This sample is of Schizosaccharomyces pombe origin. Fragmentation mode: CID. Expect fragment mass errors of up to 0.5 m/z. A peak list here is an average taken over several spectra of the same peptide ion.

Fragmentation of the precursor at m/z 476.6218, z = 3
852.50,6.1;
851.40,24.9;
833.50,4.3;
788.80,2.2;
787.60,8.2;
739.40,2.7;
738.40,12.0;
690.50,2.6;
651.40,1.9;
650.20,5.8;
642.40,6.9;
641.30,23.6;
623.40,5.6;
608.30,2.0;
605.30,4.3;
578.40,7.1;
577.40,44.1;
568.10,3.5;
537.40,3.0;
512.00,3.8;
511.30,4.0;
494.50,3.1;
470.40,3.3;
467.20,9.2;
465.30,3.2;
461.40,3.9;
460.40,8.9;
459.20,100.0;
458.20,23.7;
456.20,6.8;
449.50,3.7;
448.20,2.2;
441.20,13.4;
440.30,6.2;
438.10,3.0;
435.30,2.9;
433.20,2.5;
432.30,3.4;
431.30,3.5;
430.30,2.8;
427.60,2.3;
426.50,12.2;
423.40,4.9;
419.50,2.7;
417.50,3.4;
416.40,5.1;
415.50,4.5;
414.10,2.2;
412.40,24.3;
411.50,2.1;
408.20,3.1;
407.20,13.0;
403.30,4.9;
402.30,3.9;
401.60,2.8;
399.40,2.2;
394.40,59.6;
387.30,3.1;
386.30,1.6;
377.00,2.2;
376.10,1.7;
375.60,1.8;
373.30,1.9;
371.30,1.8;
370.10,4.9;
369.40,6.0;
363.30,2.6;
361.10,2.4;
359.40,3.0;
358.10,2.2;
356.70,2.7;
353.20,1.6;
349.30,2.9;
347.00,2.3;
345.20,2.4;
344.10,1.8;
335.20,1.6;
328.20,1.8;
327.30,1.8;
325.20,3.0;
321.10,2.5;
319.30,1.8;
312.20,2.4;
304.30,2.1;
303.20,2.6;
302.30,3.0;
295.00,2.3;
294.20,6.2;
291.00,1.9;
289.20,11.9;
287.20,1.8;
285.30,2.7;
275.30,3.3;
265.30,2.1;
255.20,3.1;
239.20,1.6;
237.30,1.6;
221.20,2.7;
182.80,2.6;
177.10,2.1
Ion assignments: 294.20 y(2), 407.20 y(3), 577.40 y(5), 289.20 y(5)(2+), 690.50 y(6), 787.60 y(7), 394.40 y(7)(2+), 459.20 y(8)(2+), 641.30 b(6), 738.40 b(7), 851.40 b(8), 426.50 b(8)(2+), 408.20 y(3) 13C, 578.40 y(5) 13C, 642.40 b(6) 13C, 739.40 b(7) 13C, 852.50 b(8) 13C
Interpretation: LPSITEPIVALFK
Posterior probability: 0.99
Modifications: none | Chemical formula: C69H114N14O18 | Monoisotopic mass: 1426.8436 Da | Backbone bonds with an ion: 6 of 12 | Protein: Probable NADH-ubiquinone oxidoreductase C947.15c, mitochondrial (SPBC947.15c, O43090) | Residues: 141-153 | Organism: Schizosaccharomyces pombe | Order taken from the database: L1-T5, V9-A10, F12-K13